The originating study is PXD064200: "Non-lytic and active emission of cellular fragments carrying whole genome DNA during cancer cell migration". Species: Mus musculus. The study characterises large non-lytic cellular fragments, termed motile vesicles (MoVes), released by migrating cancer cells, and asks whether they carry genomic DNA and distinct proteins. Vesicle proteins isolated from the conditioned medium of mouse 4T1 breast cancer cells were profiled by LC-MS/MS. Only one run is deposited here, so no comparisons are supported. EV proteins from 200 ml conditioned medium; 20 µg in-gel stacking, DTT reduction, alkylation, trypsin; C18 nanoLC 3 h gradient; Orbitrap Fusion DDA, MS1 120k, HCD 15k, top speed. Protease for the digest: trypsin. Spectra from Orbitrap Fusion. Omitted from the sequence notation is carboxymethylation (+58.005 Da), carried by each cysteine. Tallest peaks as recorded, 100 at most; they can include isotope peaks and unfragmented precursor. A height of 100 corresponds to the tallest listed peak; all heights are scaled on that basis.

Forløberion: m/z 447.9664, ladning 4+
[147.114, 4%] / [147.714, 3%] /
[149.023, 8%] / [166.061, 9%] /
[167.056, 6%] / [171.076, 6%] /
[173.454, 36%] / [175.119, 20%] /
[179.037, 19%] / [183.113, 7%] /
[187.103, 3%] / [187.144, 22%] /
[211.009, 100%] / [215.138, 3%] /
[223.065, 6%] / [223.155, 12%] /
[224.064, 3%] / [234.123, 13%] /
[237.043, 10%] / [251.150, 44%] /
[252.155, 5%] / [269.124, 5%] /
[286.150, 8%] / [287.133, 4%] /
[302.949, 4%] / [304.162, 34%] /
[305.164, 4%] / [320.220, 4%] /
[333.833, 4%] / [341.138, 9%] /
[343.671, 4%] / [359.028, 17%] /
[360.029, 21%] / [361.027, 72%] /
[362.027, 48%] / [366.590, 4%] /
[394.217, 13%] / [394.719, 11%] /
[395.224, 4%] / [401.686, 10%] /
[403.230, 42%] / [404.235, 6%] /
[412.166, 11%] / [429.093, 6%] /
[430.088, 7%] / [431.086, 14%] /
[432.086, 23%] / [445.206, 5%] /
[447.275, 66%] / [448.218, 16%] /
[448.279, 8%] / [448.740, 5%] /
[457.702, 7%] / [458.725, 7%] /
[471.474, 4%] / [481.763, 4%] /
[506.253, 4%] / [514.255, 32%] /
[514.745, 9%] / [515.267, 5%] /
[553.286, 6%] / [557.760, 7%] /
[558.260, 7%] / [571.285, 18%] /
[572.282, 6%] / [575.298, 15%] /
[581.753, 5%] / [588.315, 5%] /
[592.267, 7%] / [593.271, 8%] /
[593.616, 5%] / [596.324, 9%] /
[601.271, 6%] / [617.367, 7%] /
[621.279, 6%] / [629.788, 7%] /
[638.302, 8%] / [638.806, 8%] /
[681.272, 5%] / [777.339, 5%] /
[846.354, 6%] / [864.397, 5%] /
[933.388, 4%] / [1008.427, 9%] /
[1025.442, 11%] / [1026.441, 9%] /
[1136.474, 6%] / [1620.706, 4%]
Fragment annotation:
| m/z | ion |
|---|---|
| 175.12 | y1 |
| 223.16 | a2 |
| 251.15 | b2 |
| 252.16 | b2 M+1 |
| 286.15 | y2-H2O |
| 287.13 | y2-NH3 |
| 304.16 | y2 |
| 305.16 | y2 M+1 |
| 401.69 | b6++ |
| 403.23 | y3 |
| 404.24 | y3 M+1 |
| 412.17 | b3 |
| 514.26 | y4-NH3 |
| 557.76 | b9++ |
| 558.26 | b9++ M+1 |
| 571.29 | y5-NH3 |
| 588.32 | y5 |
| 592.27 | b10-H2O++ |
| 601.27 | b10++ |
| 621.28 | b11-NH3++ |
| 629.79 | b11++ |
Shortlist:
1) LHCAYRPQSSGQVER - 0.99
Mods: only the fixed ones; Chemical formula: C74H117N25O25S; Precursor error: -0.5 ppm; Matched intensity: 27%; Residues whose order the peaks leave open: L1-H2, A4-R6, P7-S9